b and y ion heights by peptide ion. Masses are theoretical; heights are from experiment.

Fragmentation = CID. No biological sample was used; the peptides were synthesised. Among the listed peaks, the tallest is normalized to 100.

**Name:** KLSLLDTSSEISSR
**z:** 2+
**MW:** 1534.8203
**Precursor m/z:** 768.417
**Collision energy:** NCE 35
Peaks
#1 242.186: 3 [b2]
#2 262.151: 2 [y2]
#3 329.218: 4 [b3]
#4 349.183: 9 [y3]
#5 383.190: 1 [y7^2]
#6 386.234: 1 [b7^2]
#7 442.302: 7 [b4]
#8 462.267: 18 [y4]
#9 473.266: 1 [b9^2]
#10 491.228: 1 [y9^2]
#11 537.787: 5 [b10^2]
#12 555.386: 19 [b5]
#13 591.310: 6 [y5]
#14 594.330: 2 [b11^2]
#15 604.312: 2 [y11^2]
#16 637.846: 3 [b12^2]
#17 647.828: 1 [y12^2]
#18 670.413: 35 [b6]
#19 678.342: 19 [y6]
#20 681.362: 2 [b13^2]
#21 704.370: 8 [y13^2]
#22 765.374: 1 [y7]
#23 771.461: 1 [b7]
#24 858.493: 6 [b8]
#25 866.421: 74 [y8]
#26 945.525: 2 [b9]
#27 981.448: 100 [y9]
#28 1074.568: 9 [b10]
#29 1094.532: 57 [y10]
#30 1187.652: 12 [b11]
#31 1207.616: 18 [y11]
#32 1274.684: 3 [b12]
#33 1294.649: 61 [y12]
#34 1361.716: 2 [b13]
#35 1407.733: 19 [y13]
//

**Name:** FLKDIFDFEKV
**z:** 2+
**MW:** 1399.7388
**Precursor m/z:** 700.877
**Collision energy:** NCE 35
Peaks
#1 246.181: 14 [y2]
#2 261.160: 6 [b2]
#3 319.163: 1 [y5^2]
#4 375.224: 5 [y3]
#5 389.255: 4 [b3]
#6 440.234: 1 [b7^2]
#7 449.239: 1 [y7^2]
#8 504.282: 26 [b4]
#9 513.768: 1 [b8^2]
#10 522.292: 43 [y4]
#11 570.800: 100 [y9^2]
#12 578.290: 2 [b9^2]
#13 617.366: 27 [b5]
#14 627.342: 17 [y10^2]
#15 637.319: 19 [y5]
#16 642.337: 10 [b10^2]
#17 764.434: 19 [b6]
#18 784.388: 36 [y6]
#19 879.461: 44 [b7]
#20 897.472: 26 [y7]
#21 1012.499: 60 [y8]
#22 1026.530: 14 [b8]
#23 1140.594: 29 [y9]
#24 1155.572: 58 [b9]
#25 1253.678: 1 [y10]
#26 1283.667: 1 [b10]
//

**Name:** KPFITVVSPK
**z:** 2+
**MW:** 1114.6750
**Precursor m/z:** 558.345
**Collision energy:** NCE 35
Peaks
#1 226.155: 18 [b2]
#2 244.166: 16 [y2]
#3 265.171: 1 [y5^2]
#4 331.198: 12 [y3]
#5 343.715: 1 [b6^2]
#6 372.237: 1 [y7^2]
#7 373.223: 3 [b3]
#8 393.250: 2 [b7^2]
#9 430.266: 6 [y4]
#10 436.766: 8 [b8^2]
#11 445.771: 5 [y8^2]
#12 485.292: 6 [b9^2]
#13 486.307: 9 [b4]
#14 494.297: 82 [y9^2]
#15 529.334: 6 [y5]
#16 587.355: 2 [b5]
#17 630.382: 30 [y6]
#18 686.424: 4 [b6]
#19 743.466: 40 [y7]
#20 785.492: 13 [b7]
#21 872.524: 37 [b8]
#22 890.535: 54 [y8]
#23 969.577: 5 [b9]
#24 987.587: 100 [y9]
//

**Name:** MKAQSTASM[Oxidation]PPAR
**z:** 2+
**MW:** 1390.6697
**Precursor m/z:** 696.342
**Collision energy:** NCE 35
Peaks
#1 246.156: 1 [y2]
#2 260.143: 24 [b2]
#3 331.180: 18 [b3]
#4 343.209: 2 [y3]
#5 373.187: 1 [y7^2]
#6 403.197: 1 [b8^2]
#7 423.711: 7 [y8^2]
#8 440.262: 100 [y4]
#9 459.238: 10 [b4]
#10 467.227: 1 [y9^2]
#11 525.241: 1 [b10^2]
#12 546.270: 10 [b5]
#13 566.774: 2 [y11^2]
#14 587.297: 20 [y5]
#15 630.822: 28 [y12^2]
#16 647.318: 21 [b6]
#17 674.329: 64 [y6]
#18 718.355: 15 [b7]
#19 745.366: 48 [y7]
#20 805.387: 8 [b8]
#21 846.414: 51 [y8]
#22 933.446: 88 [y9]
#23 952.423: 49 [b9]
#24 1049.475: 1 [b10]
#25 1061.504: 41 [y10]
#26 1132.542: 79 [y11]
#27 1146.528: 1 [b11]
#28 1217.565: 3 [b12]
#29 1260.636: 1 [y12]
//

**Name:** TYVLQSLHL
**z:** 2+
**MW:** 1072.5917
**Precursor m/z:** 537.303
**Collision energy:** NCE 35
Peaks
#1 235.142: 1 [y4^2]
#2 265.118: 54 [b2]
#3 269.161: 10 [y2]
#4 299.171: 1 [y5^2]
#5 364.187: 37 [b3]
#6 382.245: 5 [y3]
#7 405.248: 7 [y7^2]
#8 469.277: 27 [y4]
#9 471.756: 20 [b8^2]
#10 477.271: 15 [b4]
#11 486.779: 5 [y8^2]
#12 597.336: 28 [y5]
#13 605.329: 9 [b5]
#14 692.361: 3 [b6]
#15 710.420: 61 [y6]
#16 805.445: 4 [b7]
#17 809.488: 100 [y7]
#18 942.504: 3 [b8]
#19 972.551: 1 [y8]
//

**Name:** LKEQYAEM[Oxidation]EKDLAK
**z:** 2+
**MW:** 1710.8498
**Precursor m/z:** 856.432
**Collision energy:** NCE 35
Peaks
#1 242.186: 2 [b2]
#2 331.234: 27 [y3]
#3 371.229: 12 [b3]
#4 446.261: 24 [y4]
#5 490.242: 1 [y8^2]
#6 499.287: 7 [b4]
#7 505.237: 1 [b8^2]
#8 574.356: 24 [y5]
#9 607.292: 4 [y10^2]
#10 633.805: 4 [b10^2]
#11 662.351: 25 [b5]
#12 671.321: 9 [y11^2]
#13 691.319: 10 [b11^2]
#14 703.398: 32 [y6]
#15 733.388: 22 [b6]
#16 735.843: 78 [y12^2]
#17 747.861: 21 [b12^2]
#18 783.379: 100 [b13^2]
#19 799.890: 24 [y13^2]
#20 850.434: 5 [y7]
#21 862.430: 12 [b7]
#22 979.477: 23 [y8]
#23 1009.466: 8 [b8]
#24 1050.514: 54 [y9]
#25 1138.509: 17 [b9]
#26 1213.577: 37 [y10]
#27 1266.604: 20 [b10]
#28 1341.635: 17 [y11]
#29 1381.630: 32 [b11]
#30 1470.678: 17 [y12]
#31 1494.714: 17 [b12]
#32 1565.752: 8 [b13]
//

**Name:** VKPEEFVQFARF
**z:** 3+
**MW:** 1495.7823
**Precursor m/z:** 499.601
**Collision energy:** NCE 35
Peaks
#1 166.086: 4 [y1]
#2 197.116: 1 [y3^2]
#3 228.171: 18 [b2]
#4 270.650: 9 [y4^2]
#5 292.158: 1 [b5^2]
#6 322.187: 8 [y2]
#7 334.679: 28 [y5^2]
#8 365.692: 4 [b6^2]
#9 384.214: 14 [y6^2]
#10 393.224: 38 [y3]
#11 415.226: 54 [b7^2]
#12 454.266: 4 [b4]
#13 457.748: 5 [y7^2]
#14 479.256: 46 [b8^2]
#15 522.269: 2 [y8^2]
#16 540.293: 100 [y4]
#17 552.790: 19 [b9^2]
#18 583.309: 5 [b5]
#19 588.308: 3 [b10^2]
#20 635.317: 63 [y10^2]
#21 666.359: 34 [b11^2]
#22 668.352: 74 [y5]
#23 699.364: 1 [y11^2]
#24 730.377: 29 [b6]
#25 767.420: 3 [y6]
#26 829.445: 47 [b7]
#27 914.488: 1 [y7]
#28 957.504: 6 [b8]
#29 1043.531: 1 [y8]
#30 1104.572: 1 [b9]
//

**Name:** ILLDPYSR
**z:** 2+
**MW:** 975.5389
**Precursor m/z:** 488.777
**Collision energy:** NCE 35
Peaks
#1 175.119: 1 [y1]
#2 227.175: 36 [b2]
#3 261.637: 2 [y4^2]
#4 262.151: 2 [y2]
#5 319.151: 1 [y5^2]
#6 340.259: 8 [b3]
#7 375.693: 2 [y6^2]
#8 425.214: 1 [y3]
#9 432.235: 3 [y7^2]
#10 455.286: 17 [b4]
#11 522.267: 31 [y4]
#12 552.339: 1 [b5]
#13 637.294: 31 [y5]
#14 715.403: 1 [b6]
#15 750.378: 100 [y6]
#16 802.435: 1 [b7]
#17 863.462: 5 [y7]
//

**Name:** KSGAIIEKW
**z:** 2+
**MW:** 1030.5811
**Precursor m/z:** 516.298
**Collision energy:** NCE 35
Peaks
#1 205.097: 35 [y1]
#2 216.134: 7 [b2]
#3 229.142: 1 [b5^2]
#4 273.156: 1 [b3]
#5 288.163: 1 [y4^2]
#6 333.192: 31 [y2]
#7 344.193: 5 [b4]
#8 380.224: 1 [y6^2]
#9 414.253: 10 [b8^2]
#10 452.250: 1 [y8^2]
#11 457.277: 25 [b5]
#12 462.235: 20 [y3]
#13 570.361: 39 [b6]
#14 575.319: 23 [y4]
#15 688.403: 11 [y5]
#16 699.404: 86 [b7]
#17 759.440: 3 [y6]
#18 816.461: 25 [y7]
#19 827.499: 100 [b8]
#20 903.493: 77 [y8]
//

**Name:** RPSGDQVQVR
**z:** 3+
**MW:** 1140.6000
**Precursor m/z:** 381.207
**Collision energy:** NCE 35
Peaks
#1 171.100: 1 [b3^2]
#2 175.119: 6 [y1]
#3 201.627: 8 [y3^2]
#4 251.161: 11 [y4^2]
#5 254.161: 12 [b2]
#6 257.124: 5 [b5^2]
#7 274.187: 17 [y2]
#8 315.190: 7 [y5^2]
#9 321.154: 31 [b6^2]
#10 341.193: 2 [b3]
#11 370.688: 100 [b7^2]
#12 372.704: 15 [y6^2]
#13 398.215: 3 [b4]
#14 402.246: 77 [y3]
#15 434.717: 23 [b8^2]
#16 444.730: 9 [y8^2]
#17 484.251: 11 [b9^2]
#18 501.314: 19 [y4]
#19 513.242: 8 [b5]
#20 629.373: 2 [y5]
#21 641.300: 15 [b6]
#22 740.369: 3 [b7]
#23 744.400: 1 [y6]
#24 868.427: 1 [b8]
//